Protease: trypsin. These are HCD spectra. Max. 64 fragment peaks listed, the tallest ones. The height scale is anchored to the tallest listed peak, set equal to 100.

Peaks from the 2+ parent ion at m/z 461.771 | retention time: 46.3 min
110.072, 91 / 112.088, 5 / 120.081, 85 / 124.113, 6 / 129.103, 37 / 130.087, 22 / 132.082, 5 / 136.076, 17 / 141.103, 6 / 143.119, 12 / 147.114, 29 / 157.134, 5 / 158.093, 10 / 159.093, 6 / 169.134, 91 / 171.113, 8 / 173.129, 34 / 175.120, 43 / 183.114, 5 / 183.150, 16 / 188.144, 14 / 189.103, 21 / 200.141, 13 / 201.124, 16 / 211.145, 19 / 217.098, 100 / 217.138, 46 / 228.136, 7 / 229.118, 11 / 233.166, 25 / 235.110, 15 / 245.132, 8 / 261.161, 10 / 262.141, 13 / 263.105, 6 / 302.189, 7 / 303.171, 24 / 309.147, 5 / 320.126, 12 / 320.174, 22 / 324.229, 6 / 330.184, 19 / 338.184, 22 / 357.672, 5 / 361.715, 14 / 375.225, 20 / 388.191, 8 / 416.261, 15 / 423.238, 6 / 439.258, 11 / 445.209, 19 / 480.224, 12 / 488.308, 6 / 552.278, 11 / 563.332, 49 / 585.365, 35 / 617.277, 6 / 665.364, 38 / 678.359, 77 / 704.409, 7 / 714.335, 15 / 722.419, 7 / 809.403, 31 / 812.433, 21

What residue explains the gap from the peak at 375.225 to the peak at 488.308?
Subtraction gives 113.083, which matches the residue mass of leucine or isoleucine (L/I) (113.084).

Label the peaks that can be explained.
y1 +K (147.114) | y2 +D (262.141) | y3 +L (375.225) | y4 +I (488.308) | y5 +P (585.365) | y6 +H (722.419) | y6++ (361.715) | b2 +SL (201.124) | b3 +H (338.184) | y1-H2O (129.103) | y1-NH3 (130.087) | y6-H2O (704.409) | b2-H2O (183.114) | b3-H2O (320.174) | a2 (173.129) | int PIL (324.229) | int PILD (439.258) | immonium H (110.072)

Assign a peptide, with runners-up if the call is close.
SLHPILDK [very high]

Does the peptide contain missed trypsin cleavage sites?
None were missed.